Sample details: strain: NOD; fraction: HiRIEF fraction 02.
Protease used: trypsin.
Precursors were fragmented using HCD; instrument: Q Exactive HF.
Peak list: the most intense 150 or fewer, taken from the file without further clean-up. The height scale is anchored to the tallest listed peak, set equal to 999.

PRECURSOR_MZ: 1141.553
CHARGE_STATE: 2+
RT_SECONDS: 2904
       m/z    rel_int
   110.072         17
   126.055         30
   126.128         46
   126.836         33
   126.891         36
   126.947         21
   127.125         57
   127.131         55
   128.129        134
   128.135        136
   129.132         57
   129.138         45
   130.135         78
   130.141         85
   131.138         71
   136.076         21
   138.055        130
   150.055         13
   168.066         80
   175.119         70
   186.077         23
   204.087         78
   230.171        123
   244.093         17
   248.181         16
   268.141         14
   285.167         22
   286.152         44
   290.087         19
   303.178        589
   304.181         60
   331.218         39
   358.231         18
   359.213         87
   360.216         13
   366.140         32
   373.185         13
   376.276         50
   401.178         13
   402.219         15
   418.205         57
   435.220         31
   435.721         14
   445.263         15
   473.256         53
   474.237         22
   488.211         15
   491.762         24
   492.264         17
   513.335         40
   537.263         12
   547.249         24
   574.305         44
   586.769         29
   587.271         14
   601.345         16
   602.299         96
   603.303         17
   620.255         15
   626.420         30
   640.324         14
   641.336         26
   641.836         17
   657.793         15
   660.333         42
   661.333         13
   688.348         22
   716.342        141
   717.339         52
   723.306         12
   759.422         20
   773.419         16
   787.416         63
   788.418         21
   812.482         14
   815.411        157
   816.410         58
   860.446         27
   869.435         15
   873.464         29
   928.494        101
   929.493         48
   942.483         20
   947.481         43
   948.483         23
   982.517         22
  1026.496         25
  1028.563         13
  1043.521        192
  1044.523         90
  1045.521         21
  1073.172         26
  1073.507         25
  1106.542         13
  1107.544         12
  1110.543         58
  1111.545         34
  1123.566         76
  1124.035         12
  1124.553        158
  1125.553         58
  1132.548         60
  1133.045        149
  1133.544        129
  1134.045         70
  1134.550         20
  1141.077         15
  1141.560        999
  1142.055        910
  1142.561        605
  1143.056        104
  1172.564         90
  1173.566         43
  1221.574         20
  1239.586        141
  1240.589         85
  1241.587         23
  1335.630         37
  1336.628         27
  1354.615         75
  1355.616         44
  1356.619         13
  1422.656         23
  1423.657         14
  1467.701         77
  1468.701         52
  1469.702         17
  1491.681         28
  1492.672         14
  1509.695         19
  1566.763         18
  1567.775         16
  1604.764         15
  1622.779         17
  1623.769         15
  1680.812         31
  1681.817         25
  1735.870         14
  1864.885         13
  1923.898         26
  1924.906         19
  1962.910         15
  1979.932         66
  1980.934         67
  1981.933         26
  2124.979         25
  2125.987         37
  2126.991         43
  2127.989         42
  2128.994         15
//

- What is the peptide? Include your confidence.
  [TMT6plex]-ENENVIN[Deamidated]EYSSILEDQR
Match confidence: 99%

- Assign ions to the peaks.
  175.12 (y1); 303.18 (y2); 418.21 (y3); 547.25 (y4); 660.33 (y5); 773.42 (y6); 860.45 (y7); 947.48 (y8); 1110.54 (y9); 1239.59 (y10); 1354.62 (y11); 1467.70 (y12); 1566.76 (y13); 1680.81 (y14); 1923.90 (y16); 359.21 (b1); 473.26 (b2); 602.30 (b3); 716.34 (b4); 815.41 (b5); 928.49 (b6); 1043.52 (b7); 1172.56 (b8); 1335.63 (b9); 1422.66 (b10); 1509.70 (b11); 1622.78 (b12); 1735.87 (b13); 1979.93 (b15); 285.17 (y2-H2O); 286.15 (y2-NH3); 401.18 (y3-NH3); 1221.57 (y10-H2O); 1026.50 (b7-NH3); 1491.68 (b11-H2O); 1604.76 (b12-H2O); 1962.91 (b15-NH3); 331.22 (a1); 445.26 (a2); 574.31 (a3); 688.35 (a4); 787.42 (a5); 1132.55 (prec-H2O++); 1133.05 (prec-NH3++); 1141.56 (prec++); 244.09 (internal NE); 136.08 (Imm-Y); 230.17 (tag ion); 126.13 (reporter); 127.13 (reporter); 127.13 (reporter); 128.13 (reporter); 128.14 (reporter); 129.13 (reporter); 129.14 (reporter); 130.14 (reporter); 130.14 (reporter); 131.14 (reporter); 304.18 (y2 isotope); 360.22 (b1 isotope); 603.30 (b3 isotope); 661.33 (y5 isotope); 717.34 (b4 isotope); 788.42 (a5 isotope); 816.41 (b5 isotope); 929.49 (b6 isotope); 948.48 (y8 isotope); 1044.52 (b7 isotope); 1045.52 (b7 2nd isotope); 1111.55 (y9 isotope); 1133.54 (prec-NH3++ isotope); 1134.05 (prec-NH3++ 2nd isotope); 1134.55 (prec-NH3++ 3rd isotope); 1142.06 (prec++ isotope); 1142.56 (prec++ 2nd isotope); 1143.06 (prec++ 3rd isotope); 1173.57 (b8 isotope); 1240.59 (y10 isotope); 1241.59 (y10 2nd isotope); 1336.63 (b9 isotope); 1355.62 (y11 isotope); 1356.62 (y11 2nd isotope); 1423.66 (b10 isotope); 1468.70 (y12 isotope); 1469.70 (y12 2nd isotope); 1492.67 (b11-H2O isotope); 1567.78 (y13 isotope); 1623.77 (b12 isotope); 1681.82 (y14 isotope); 1924.91 (y16 isotope); 1980.93 (b15 isotope); 1981.93 (b15 2nd isotope)

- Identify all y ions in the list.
  y1, y2, y3, y4, y5, y6, y7, y8, y9, y10, y11, y12, y13, y14 and y16.